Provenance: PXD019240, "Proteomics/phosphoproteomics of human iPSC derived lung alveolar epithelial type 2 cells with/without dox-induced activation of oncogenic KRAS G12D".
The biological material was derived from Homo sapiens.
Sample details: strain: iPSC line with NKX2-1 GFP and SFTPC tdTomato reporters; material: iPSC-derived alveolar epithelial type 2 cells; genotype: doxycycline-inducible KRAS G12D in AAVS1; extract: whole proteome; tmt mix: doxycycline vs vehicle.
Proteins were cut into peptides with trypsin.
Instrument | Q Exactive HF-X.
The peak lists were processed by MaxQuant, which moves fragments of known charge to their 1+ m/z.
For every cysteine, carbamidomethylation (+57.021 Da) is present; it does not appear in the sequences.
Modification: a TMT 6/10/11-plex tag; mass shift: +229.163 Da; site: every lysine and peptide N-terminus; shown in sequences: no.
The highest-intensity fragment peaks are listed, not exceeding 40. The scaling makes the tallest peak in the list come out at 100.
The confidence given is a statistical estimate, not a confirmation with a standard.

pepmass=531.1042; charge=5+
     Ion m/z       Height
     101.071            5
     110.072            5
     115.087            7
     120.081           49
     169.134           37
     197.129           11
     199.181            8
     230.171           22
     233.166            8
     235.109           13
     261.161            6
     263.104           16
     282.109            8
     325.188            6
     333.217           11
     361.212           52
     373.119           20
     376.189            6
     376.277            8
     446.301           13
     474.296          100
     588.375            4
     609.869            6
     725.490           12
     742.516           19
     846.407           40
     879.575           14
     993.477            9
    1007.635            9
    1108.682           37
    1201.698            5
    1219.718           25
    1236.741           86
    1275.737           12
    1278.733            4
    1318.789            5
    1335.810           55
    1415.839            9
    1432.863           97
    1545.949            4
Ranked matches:
#1 MIPCDFLIPVQTQHPIRK | confident, 99%
Modifications: only the fixed ones | Mass error: -0.4 ppm | From protein: Glucose-6-phosphate isomerase (GPI, P06744) | Precursor neutral mass: 2650.485 Da | Order not fixed by the main ion series: P3-D5, P15-R17
Matched peaks: 376.277 is y1, 742.516 is y4, 879.575 is y5, 1007.635 is y6, 1108.682 is y7, 1236.741 is y8, 1335.810 is y9, 1432.863 is y10, 1545.949 is y11, 361.212 is b1, 474.296 is b2, 846.407 is b5, 993.477 is b6, 725.490 is y4-NH3, 1219.718 is y8-NH3, 609.869 is y8-H2O++, 1318.789 is y9-NH3, 1415.839 is y10-NH3, 333.217 is a1, 446.301 is a2, 169.134 is PV-CO internal, 197.129 is PV internal, 233.166 is FL-CO internal, 235.109 is DF-CO internal, 261.161 is FL internal, 263.104 is DF internal, 325.188 is PVQ internal, 373.119 is PCD internal, 376.189 is DFL internal, 101.071 is imm. Q, 110.072 is imm. H, 120.081 is imm. F, 230.171 is whole tag